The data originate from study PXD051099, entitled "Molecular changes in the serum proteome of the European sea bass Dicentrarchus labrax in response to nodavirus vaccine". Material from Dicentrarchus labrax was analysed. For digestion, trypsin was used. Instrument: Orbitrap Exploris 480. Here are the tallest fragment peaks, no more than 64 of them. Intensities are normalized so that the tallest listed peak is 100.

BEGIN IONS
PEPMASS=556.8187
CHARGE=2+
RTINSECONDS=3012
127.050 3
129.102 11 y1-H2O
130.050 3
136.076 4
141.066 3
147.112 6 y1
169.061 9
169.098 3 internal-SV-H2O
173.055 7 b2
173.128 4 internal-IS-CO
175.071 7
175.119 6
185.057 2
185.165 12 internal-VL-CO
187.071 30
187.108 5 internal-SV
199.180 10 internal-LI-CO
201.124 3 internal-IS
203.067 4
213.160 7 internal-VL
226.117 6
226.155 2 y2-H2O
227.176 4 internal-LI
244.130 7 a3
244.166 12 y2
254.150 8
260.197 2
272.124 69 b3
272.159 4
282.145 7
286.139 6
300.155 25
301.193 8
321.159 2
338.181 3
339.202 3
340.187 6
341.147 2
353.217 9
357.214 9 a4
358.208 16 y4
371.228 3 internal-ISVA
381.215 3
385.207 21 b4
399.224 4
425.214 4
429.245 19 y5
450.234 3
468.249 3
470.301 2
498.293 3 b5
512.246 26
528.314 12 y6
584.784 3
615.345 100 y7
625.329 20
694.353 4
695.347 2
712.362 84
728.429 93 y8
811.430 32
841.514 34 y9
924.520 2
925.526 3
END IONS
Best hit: GDVLISVAGGPK
Reliability: very strong
Mods: none
Chemical formula: C49H85N13O16
Calculated mass: 1111.6237 Da
Mass error: -0.8 ppm
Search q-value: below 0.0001
Taxon: Dicentrarchus labrax
Order not fixed by the main ion series: G1-D2
Probably co-isolated: EGLVSISSYR, charge 2, m/z 555.79; its peaks: 175.119 y1, 187.071 b2, 300.155 b3, 338.181 y2, 399.224 b4, 425.214 y3, 512.246 y4, 625.329 y5, 712.362 y6, 811.430 y7, 924.520 y8